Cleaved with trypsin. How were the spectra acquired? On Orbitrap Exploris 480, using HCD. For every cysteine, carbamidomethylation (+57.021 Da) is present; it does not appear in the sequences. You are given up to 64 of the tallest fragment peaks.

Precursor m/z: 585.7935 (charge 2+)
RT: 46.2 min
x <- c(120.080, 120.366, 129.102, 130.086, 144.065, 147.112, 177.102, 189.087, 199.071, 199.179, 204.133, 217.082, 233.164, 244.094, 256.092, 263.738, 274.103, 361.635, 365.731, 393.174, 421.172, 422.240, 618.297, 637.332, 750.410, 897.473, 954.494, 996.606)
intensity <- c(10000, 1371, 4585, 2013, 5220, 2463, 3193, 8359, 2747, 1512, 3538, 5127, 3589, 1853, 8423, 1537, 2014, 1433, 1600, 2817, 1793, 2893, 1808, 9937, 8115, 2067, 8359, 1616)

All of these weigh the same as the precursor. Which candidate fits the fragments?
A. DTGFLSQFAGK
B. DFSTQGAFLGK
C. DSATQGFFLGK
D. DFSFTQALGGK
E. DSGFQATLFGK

Answer: A
For the b and y ions, the match counts are 10 for A, 2 for B, 4 for C, 2 for D and 2 for E.

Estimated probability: 99%
What each peak is:
120.080  F immonium
637.332  y6
256.092  b3-H2O
189.087  a2
954.494  y9
750.410  y7
217.082  b2
129.102  y1-H2O
204.133  y2
422.240  y4
393.174  a4
199.071  b2-H2O
147.112  y1
897.473  y8
274.103  b3
130.086  y1-NH3
421.172  b4